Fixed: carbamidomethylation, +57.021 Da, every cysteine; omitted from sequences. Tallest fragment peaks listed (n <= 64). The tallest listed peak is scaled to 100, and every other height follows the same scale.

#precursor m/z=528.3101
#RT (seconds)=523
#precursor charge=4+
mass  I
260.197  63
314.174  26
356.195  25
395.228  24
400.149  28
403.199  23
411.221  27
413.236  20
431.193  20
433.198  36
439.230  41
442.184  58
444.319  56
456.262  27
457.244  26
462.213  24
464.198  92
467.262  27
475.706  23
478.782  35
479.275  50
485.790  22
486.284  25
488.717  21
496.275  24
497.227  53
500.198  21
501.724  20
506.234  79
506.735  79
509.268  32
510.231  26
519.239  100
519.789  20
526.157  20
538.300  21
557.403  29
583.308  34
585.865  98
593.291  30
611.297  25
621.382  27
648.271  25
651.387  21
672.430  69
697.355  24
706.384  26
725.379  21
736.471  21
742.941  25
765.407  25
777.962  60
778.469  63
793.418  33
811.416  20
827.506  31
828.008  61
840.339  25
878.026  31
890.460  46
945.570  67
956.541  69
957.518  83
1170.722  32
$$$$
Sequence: VGGAATVAELAPKPAKELFLK [fairly confident, 90%]
Mods: none
Formula: C98H164N24O27
Calculated monoisotopic mass: 2109.2198 Da
Precursor mass error: -4.0 ppm
Protein: Beta-xylanase (Cthe_1838, A3DGI0)
Protein positions: 209-229
Species: Acetivibrio thermocellus
Measured neutral mass: 2109.211 Da
Explained peaks: 260.197 [y2], 945.570 [y8], 1170.722 [y10], 585.865 [y10++], 621.382 [y11++], 777.962 [y14++], 827.506 [y15++], 878.026 [y16++], 356.195 [b5], 457.244 [b6], 439.230 [b6-H2O], 538.300 [b7-H2O], 314.174 [int(AEL)], 411.221 [int(ELAP)], 413.236 [int(VAEL)], 778.469 [y14++ isotope], 828.008 [y15++ isotope]

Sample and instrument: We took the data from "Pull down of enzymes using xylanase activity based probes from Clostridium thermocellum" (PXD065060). The sample was prepared from Acetivibrio thermocellus DSM 2360. Recorded for this sample: strain: DSM 2360; material: secretome; medium: MTC medium with cellobiose. The peptides come from proteins digested with trypsin. MS instrument: timsTOF HT.